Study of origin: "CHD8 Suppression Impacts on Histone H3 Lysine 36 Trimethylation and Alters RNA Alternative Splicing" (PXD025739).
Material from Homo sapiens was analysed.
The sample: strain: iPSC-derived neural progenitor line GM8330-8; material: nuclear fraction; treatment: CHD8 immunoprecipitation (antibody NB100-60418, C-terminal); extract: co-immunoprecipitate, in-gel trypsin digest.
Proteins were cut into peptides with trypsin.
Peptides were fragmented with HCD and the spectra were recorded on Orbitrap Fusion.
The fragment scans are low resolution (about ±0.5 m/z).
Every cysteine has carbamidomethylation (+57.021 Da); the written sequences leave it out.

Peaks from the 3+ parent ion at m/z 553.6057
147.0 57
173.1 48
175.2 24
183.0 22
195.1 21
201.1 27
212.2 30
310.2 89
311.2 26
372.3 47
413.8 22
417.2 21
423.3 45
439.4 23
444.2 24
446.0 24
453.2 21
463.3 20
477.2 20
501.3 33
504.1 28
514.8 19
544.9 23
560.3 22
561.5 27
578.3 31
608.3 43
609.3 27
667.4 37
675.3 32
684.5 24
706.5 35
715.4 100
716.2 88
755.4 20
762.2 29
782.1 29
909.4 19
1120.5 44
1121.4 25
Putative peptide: TKPPLDHN(deam)ASATDYK
Confidence: 70%
Other possibilities: none of these - 30%
Observed mass: 1657.795 Da
Marked peaks:
y1 147.0
y2 310.2
y6 684.5
y7 755.4
y9(2+) 504.1
y13(2+) 715.4
y13(3+) 477.2
b8(2+) 453.2
b13(2+) 675.3
b2-18 212.2